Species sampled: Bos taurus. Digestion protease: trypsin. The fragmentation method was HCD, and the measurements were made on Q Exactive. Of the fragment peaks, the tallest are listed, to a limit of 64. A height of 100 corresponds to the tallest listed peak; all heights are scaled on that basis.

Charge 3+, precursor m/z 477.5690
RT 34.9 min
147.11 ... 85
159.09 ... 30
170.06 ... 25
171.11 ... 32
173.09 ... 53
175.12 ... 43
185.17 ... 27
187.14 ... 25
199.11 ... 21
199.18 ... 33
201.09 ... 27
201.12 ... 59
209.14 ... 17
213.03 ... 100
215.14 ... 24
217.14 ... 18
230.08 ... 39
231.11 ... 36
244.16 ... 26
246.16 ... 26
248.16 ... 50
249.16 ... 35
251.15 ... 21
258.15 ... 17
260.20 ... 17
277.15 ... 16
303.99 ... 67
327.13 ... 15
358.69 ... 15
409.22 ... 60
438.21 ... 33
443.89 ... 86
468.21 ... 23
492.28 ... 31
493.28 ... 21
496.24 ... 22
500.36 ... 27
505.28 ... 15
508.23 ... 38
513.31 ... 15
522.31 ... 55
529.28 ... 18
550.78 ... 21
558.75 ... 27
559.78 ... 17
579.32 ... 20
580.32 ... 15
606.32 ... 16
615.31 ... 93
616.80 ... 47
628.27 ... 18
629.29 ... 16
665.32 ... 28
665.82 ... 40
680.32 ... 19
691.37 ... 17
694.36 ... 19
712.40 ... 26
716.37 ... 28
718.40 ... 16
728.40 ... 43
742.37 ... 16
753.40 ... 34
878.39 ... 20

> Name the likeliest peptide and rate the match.
TPNDSTVHSPFTK
Conf.: 99%

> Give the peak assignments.
147.11 is y1; 171.11 is a2; 199.11 is b2; 248.16 is y2; 358.69 is y6²⁺; 443.89 is y12³⁺; 492.28 is y4; 550.78 is y10-H2O²⁺; 559.78 is y10²⁺; 616.80 is y11²⁺; 665.32 is y12²⁺; 665.82 is y12²⁺+i; 716.37 is y6